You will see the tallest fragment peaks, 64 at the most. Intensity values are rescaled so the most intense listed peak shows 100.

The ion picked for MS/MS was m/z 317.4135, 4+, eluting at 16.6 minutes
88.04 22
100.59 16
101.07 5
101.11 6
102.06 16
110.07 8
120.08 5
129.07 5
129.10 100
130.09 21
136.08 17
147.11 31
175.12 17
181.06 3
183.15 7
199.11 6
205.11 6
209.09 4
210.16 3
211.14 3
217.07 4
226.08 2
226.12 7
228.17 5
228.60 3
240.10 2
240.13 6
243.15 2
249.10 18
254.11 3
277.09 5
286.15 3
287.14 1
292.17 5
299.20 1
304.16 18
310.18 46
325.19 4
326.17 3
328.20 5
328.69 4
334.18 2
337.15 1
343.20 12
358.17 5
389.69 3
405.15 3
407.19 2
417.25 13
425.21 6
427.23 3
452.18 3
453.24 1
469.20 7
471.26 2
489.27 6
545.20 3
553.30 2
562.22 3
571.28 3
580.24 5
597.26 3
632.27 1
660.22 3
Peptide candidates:
1) KVDEQNKDYK: very high
Molecular formula: C54H87N15O20 | Mass error: -0.2 ppm | Share of listed intensity explained: 59% | Bonds covered: 7 of 9 | Protein's organism: Mus musculus | Neutral mass: 1265.625 Da
Identified fragments: 147.11 is y1 | 310.18 is y2 | 425.21 is y3 | 553.30 is y4 | 334.18 is y5^2 | 228.17 is b2 | 343.20 is b3 | 129.10 is y1-H2O | 130.09 is y1-NH3 | 292.17 is y2-H2O | 407.19 is y3-H2O | 389.69 is y6-NH3^2 | 210.16 is b2-H2O | 211.14 is b2-NH3 | 325.19 is b3-H2O | 326.17 is b3-NH3 | 101.11 is a1 | 358.17 is int(NKD) | 88.04 is immonium D | 101.07 is immonium Q | 102.06 is immonium E | 136.08 is immonium Y

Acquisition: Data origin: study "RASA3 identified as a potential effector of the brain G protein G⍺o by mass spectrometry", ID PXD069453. The sample is from Mus musculus. Recorded for this sample: material: whole brain lysate immunoprecipitate; treatment: anti-Gαo IP, GTPγS; dose: 100 µM nucleotide; extract: gel plug in-gel tryptic digest. The digest was prepared with trypsin. Measurements were performed with Q Exactive Plus as the instrument.